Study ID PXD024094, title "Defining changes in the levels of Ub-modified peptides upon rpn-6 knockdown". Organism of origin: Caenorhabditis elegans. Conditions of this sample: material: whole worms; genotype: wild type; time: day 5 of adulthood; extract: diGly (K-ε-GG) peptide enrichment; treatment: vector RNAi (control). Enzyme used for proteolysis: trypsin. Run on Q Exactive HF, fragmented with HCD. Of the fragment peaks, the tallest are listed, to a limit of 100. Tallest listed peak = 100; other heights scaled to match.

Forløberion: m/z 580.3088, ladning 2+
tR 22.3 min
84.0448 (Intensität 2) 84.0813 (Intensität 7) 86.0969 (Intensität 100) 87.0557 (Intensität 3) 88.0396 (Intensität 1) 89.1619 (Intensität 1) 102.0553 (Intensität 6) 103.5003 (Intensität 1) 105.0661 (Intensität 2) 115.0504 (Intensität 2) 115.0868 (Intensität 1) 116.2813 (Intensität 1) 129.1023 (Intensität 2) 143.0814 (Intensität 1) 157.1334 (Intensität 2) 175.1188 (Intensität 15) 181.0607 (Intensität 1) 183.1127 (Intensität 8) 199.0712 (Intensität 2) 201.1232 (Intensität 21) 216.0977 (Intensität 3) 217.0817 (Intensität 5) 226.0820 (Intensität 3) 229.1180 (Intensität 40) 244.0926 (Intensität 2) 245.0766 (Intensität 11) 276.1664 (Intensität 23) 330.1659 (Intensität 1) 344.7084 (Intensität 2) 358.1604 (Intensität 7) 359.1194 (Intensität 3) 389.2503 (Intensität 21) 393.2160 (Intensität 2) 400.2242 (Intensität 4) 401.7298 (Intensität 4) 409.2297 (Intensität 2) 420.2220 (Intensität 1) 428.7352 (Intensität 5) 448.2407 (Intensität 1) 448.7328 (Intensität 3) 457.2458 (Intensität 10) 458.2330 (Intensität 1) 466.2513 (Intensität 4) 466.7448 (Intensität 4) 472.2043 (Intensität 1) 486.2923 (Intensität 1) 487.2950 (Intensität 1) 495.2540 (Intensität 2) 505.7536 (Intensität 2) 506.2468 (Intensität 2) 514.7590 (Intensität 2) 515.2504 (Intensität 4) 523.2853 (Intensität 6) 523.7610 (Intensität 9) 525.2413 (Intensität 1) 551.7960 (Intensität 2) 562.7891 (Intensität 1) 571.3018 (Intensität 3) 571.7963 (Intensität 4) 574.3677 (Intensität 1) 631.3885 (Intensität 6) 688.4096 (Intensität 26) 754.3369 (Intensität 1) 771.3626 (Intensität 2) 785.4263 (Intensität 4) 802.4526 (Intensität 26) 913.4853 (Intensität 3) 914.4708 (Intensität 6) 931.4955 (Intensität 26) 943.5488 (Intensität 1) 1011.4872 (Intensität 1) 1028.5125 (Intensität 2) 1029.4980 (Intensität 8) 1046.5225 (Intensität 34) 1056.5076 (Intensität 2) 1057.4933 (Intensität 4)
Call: IDENGK[+114.0429]ITR
Confidence: confident
Elemental formula: C47H82N16O18
Theoretical neutral mass: 1158.5993 Da
Error: +3.2 ppm
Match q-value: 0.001
Measured neutral mass: 1158.603 Da
Fragment matches:
84.04 → immonium E-H2O
86.10 → immonium L/I
87.06 → immonium N
88.04 → immonium D
102.06 → immonium E
175.12 → y1+
201.12 → a2+
216.10 → int. EN-CO
217.08 → int. DE-CO
226.08 → int. EN-H2O
229.12 → b2+
244.09 → int. EN
245.08 → int. DE
276.17 → y2+
330.17 → a3+
344.71 → y5++
358.16 → b3+
359.12 → int. DEN
389.25 → y3+
393.22 → y6-NH3++
401.73 → y6++
457.25 → y7-H2O++
466.25 → y7++
472.20 → b4+
514.76 → y8-H2O++
515.25 → y8-NH3++
523.76 → y8++
571.30 → parent-H2O++
571.80 → parent-NH3++
631.39 → y4+
688.41 → y5+
754.34 → b6-NH3+
771.36 → b6+
785.43 → y6-NH3+
802.45 → y6+
913.49 → y7-H2O+
914.47 → y7-NH3+
931.50 → y7+
1028.51 → y8-H2O+
1029.50 → y8-NH3+
1046.52 → y8+